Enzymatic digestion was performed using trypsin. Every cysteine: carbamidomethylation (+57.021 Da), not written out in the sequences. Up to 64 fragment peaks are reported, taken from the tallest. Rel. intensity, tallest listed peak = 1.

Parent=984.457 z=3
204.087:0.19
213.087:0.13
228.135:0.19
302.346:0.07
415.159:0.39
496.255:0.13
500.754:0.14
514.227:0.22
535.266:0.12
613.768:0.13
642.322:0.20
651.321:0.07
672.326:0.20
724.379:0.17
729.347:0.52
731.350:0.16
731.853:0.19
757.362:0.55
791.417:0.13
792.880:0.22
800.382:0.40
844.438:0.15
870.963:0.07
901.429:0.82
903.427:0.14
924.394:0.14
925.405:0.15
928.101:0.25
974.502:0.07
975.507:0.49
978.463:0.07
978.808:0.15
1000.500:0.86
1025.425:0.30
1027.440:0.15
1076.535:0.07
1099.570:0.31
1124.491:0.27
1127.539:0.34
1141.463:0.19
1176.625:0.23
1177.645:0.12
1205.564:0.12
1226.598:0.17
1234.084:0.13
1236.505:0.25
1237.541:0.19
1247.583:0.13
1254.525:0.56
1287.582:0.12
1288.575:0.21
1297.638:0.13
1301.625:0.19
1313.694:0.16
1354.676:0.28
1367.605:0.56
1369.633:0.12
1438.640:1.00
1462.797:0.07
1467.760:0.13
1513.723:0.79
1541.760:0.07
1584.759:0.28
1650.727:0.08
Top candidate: SGSFYHTCGGSLIAPDW(+15.99)VVTAGHCISR
Certainty: tentative
Peak assignments:
| m/z | ion |
|---|---|
| 213.087 | PD internal |
| 415.159 | PDW(+15.99) internal |
| 500.754 | y9(2+) |
| 514.227 | PDW(+15.99)V internal |
| 535.266 | y4 |
| 642.322 | y11-H2O(2+) |
| 651.321 | y11(2+) |
| 672.326 | y5 |
| 729.347 | y6 |
| 757.362 | y13(2+) |
| 792.880 | y14(2+) |
| 800.382 | y7 |
| 901.429 | y8 |
| 978.463 | precursor-H2O(3+) |
| 1000.500 | y9 |
| 1099.570 | y10 |
| 1205.564 | y22(2+) |
| 1236.505 | b12-H2O |
| 1254.525 | b12 |
| 1367.605 | b13 |
| 1438.640 | b14 |
| 1513.723 | y13 |
| 1584.759 | y14 |
| 1650.727 | b16 |